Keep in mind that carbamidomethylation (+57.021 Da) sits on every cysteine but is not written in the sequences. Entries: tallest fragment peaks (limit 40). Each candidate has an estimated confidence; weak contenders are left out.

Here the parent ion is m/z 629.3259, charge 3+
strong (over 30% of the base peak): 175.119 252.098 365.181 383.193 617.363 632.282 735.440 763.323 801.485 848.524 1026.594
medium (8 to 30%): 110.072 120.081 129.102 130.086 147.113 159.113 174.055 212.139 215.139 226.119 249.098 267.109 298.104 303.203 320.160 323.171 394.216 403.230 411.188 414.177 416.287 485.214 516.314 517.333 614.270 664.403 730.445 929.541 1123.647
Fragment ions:
y1	175.119
y3	403.230
y4	516.314
y5	617.363
y6	730.445
y7	801.485
y8	929.541
y9	1026.594
y10	1123.647
b2	267.109
b3	414.177
b4	485.214
b5	632.282
b6	763.323
b2-18	249.098
b5-18	614.270
internal LT	215.139
internal PQ	226.119
internal PPQ	323.171
immonium H	110.072
immonium F	120.081
Potential peptides:
1) EHFAFMPPQALTLLDR (99%)
Mods: none | Calculated mass: 1884.9556 Da | Precursor error: +0.1 ppm | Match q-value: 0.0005

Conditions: The study's record names Spodoptera frugiperda and Trichoplusia ni. The sample: strain: Sf21; material: cells; extract: tryptic peptides, high pH reversed-phase prefractionated; method: MaxQuant Andromeda peak list, HCD FTMS. Proteins were subjected to digestion with trypsin. Note that fragments of known charge are reported as if singly charged.